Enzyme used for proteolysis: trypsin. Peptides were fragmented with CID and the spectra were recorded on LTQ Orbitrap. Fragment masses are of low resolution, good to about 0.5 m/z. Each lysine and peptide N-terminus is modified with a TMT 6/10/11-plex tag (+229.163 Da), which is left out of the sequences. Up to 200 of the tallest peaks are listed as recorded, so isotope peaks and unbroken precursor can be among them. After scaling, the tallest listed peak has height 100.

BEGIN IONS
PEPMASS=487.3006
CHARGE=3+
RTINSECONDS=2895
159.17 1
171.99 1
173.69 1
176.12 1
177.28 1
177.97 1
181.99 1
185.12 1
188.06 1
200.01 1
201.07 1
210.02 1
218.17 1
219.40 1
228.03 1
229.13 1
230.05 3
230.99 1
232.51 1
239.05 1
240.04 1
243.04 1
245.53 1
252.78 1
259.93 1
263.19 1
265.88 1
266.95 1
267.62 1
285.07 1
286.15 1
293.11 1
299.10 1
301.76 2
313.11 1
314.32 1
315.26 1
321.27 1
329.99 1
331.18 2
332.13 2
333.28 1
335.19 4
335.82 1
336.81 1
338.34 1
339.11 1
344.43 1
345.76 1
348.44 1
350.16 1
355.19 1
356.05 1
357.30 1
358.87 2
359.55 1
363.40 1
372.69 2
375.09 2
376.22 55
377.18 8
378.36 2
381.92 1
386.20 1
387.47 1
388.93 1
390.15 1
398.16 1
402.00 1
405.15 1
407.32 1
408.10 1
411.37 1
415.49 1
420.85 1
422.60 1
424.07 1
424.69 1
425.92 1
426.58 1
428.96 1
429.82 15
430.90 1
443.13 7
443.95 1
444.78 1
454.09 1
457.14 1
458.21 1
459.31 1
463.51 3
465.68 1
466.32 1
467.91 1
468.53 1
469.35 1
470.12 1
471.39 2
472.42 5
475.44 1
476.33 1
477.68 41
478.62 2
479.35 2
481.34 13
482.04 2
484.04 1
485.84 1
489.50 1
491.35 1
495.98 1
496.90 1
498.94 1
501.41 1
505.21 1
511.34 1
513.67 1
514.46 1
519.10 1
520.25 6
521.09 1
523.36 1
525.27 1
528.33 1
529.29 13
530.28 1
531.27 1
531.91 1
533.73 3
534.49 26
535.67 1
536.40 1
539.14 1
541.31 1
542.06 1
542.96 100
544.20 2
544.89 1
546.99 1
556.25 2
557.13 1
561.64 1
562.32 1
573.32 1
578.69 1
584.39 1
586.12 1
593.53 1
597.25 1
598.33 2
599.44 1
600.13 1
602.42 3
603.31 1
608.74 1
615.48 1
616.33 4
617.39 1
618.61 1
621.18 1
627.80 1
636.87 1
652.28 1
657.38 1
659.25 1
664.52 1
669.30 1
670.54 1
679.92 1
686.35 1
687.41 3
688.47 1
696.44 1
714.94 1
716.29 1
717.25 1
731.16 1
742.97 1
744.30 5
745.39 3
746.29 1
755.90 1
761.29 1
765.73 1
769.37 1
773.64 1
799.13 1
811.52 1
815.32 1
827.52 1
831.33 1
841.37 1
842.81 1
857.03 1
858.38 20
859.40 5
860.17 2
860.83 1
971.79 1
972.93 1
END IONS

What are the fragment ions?
376.22 = y1 +K, 602.42 = y3 +LL, 358.87 = y4^2+ +N, 529.29 = b3 +DLA, 616.33 = b4 +S, 687.41 = b5 +A, 744.30 = b6 +G, 372.69 = b6^2+, 858.38 = b7 +N, 429.82 = b7^2+, 542.96 = b9^2+ +LL, 471.39 = y2-18, 598.33 = b4-18, 335.19 = b5-18^2+, 477.68 = b8-18^2+, 533.73 = b9-18^2+, 481.34 = precursor-18^3+, 377.18 = y1 isotope, 530.28 = b3 isotope, 603.31 = y3 isotope, 617.39 = b4 isotope, 688.47 = b5 isotope, 859.40 = b7 isotope

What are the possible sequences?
{"DLASAGNLLK": 0.99}

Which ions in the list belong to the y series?
y1, y3 and y4.